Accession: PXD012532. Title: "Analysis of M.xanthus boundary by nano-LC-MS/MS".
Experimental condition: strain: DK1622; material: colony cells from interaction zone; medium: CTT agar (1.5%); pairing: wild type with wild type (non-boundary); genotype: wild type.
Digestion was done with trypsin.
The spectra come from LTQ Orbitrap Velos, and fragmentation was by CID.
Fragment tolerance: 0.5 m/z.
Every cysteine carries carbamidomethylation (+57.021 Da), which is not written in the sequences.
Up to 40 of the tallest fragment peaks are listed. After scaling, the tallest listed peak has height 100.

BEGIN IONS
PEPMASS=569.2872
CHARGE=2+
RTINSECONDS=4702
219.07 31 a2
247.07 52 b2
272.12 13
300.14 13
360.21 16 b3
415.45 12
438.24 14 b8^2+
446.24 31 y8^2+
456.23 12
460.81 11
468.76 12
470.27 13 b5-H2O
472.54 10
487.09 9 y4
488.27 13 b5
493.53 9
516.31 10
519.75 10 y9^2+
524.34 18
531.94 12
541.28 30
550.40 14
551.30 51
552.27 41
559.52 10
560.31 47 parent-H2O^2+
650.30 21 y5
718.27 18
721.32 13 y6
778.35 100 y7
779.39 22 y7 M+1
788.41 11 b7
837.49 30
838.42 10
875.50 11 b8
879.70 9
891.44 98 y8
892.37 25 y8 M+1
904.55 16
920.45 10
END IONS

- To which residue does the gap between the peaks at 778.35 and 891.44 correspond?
  Difference 113.09, in line with leucine or isoleucine (L/I) (residue mass 113.08).

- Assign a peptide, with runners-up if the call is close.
  1. VFIGAYHSPF (very strong, 99%)

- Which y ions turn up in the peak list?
  y4, y5, y6, y7, y8 and y9.

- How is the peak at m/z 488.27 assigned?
  You are looking at b5 at m/z 488.27, which corresponds to the first 5 residues (VFIGA), charge 1+.

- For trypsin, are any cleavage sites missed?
  No, none.